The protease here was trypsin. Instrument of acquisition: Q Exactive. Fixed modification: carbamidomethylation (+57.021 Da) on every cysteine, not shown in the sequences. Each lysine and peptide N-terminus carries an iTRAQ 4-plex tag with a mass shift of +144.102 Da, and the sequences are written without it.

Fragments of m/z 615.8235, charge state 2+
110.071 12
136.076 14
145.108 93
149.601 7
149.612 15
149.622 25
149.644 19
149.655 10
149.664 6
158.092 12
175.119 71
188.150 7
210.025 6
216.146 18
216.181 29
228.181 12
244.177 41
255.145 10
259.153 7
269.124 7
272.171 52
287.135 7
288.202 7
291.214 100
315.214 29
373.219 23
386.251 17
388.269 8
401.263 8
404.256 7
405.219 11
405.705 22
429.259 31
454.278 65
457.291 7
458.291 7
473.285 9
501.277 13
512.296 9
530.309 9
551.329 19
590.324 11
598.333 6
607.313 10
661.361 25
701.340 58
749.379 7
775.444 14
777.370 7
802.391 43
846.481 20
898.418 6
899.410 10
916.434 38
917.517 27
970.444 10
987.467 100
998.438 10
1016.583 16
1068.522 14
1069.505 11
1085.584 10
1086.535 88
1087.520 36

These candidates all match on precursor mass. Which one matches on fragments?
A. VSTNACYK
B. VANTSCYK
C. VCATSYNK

The answer is VANTSCYK, option B. How many b and y ions does each candidate match? 5 for A, 11 for B and 3 for C.

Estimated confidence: confident, 99%
Matched peaks:
* 136.076 = imm(Y)
* 145.108 = tag ion
* 216.181 = a1
* 244.177 = b1
* 269.124 = ANT-H2O internal
* 287.135 = ANT internal
* 291.214 = y1
* 315.214 = b2
* 401.263 = a3
* 429.259 = b3
* 454.278 = y2
* 512.296 = b4-H2O
* 530.309 = b4
* 607.313 = precursor-NH3^2+
* 701.340 = y4
* 777.370 = b6
* 802.391 = y5
* 898.418 = y6-H2O
* 899.410 = y6-NH3
* 916.434 = y6
* 970.444 = y7-NH3
* 987.467 = y7